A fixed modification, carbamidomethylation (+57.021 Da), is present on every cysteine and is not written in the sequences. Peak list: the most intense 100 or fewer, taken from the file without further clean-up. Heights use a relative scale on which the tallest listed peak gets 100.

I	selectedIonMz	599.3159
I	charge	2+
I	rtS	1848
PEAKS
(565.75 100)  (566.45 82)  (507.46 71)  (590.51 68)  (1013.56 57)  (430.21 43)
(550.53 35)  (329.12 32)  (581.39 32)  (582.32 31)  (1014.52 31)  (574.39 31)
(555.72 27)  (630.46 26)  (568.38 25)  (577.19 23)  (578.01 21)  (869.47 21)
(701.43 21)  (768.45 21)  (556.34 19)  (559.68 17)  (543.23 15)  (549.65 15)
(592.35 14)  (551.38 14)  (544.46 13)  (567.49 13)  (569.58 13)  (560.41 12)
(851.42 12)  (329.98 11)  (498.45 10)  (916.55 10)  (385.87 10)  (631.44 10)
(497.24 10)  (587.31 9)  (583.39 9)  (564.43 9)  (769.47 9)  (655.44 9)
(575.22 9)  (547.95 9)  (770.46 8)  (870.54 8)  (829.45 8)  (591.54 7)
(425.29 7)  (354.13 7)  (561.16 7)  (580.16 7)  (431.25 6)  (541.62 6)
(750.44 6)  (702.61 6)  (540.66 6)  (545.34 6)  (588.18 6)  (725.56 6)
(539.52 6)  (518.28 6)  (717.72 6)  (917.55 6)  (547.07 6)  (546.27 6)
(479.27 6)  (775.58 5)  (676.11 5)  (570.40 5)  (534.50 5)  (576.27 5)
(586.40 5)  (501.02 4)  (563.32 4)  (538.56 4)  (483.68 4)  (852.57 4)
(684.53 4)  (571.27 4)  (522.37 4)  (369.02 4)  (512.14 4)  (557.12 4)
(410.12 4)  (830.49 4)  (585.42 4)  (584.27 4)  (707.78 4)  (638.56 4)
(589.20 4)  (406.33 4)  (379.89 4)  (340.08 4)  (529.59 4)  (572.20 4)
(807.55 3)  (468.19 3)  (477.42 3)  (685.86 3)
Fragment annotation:
ion	m/z
y3+	329.12
y4+	430.21
y5+	543.23
y6+	630.46
y7+	701.43
y8+	829.45
y9+	916.55
y10+	1013.56
y10++	507.46
b5+	497.24
b6+	568.38
b7+	655.44
b8+	768.45
b9+	869.47
b5-H2O+	479.27
b8-H2O+	750.44
b9-H2O+	851.42
prec-H2O++	590.51
y4+ iso1	431.25
b6+ iso1	569.58
y6+ iso1	631.44
y7+ iso1	702.61
b8+ iso1	769.47
y8+ iso1	830.49
b9+ iso1	870.54
y9+ iso1	917.55
y10+ iso1	1014.52
Call: SPPSQASLTPGR
Confidence in the match: confident
Alternative assignments: n/a
Molecular formula: C50H84N16O18
Theoretical neutral mass: 1196.6149 Da
Protein: Microtubule-associated protein tau (Mapt, P10637)
Species: Mus musculus
Observed mass: 1196.617 Da

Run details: organism=Mus musculus. Hearts ground in liquid nitrogen, lysed in 8 M urea, reduced, alkylated and trypsin-digested, then desalted on tC18. Phosphopeptides enriched by Fe-IMAC; nanoLC C18 90 min gradient on an Orbitrap Velos, top-20 CID data-dependent acquisition. Sample conditions: material: heart; extract: phosphopeptide enrichment (Fe-IMAC); method: LTQ Orbitrap Velos, CID ion trap MS/MS. The digesting enzyme was trypsin. Fragmentation = CID. Expect fragment mass errors of up to 0.5 m/z.